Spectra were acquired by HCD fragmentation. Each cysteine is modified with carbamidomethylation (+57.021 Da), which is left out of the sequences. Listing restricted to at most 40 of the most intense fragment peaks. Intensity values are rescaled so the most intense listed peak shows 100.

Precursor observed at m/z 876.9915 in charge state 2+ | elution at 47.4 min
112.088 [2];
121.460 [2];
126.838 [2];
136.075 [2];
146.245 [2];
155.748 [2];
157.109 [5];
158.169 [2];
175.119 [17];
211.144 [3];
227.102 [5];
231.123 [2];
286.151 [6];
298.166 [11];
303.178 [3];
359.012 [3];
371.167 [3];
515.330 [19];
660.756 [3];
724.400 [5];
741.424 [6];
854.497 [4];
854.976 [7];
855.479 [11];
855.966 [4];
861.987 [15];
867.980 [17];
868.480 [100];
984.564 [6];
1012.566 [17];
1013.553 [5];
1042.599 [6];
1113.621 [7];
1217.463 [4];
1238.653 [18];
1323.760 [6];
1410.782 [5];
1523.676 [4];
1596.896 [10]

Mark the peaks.
y1 +R 175.119 | y2 +Q 303.178 | y4 +LV 515.330 | y6 +PE 741.424 | y7 +L 854.497 | y9 +ST 1042.599 | y10 +A 1113.621 | y12 +PI 1323.760 | y13 +S 1410.782 | y14 +W 1596.896 | b9 1012.566 | b11 +PE 1238.653 | y1-H2O 157.109 | y2-NH3 286.151 | y6-NH3 724.400 | a9 984.564 | p-H2O++ 867.980 | p-NH3++ 868.480 | PI internal 211.144 | PE internal 227.102 | immonium R-NH3 112.088

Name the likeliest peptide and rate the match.
* RWSPIASTLPELVQR | very strong

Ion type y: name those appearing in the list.
y1, y2, y4, y6, y7, y9, y10, y12, y13 and y14.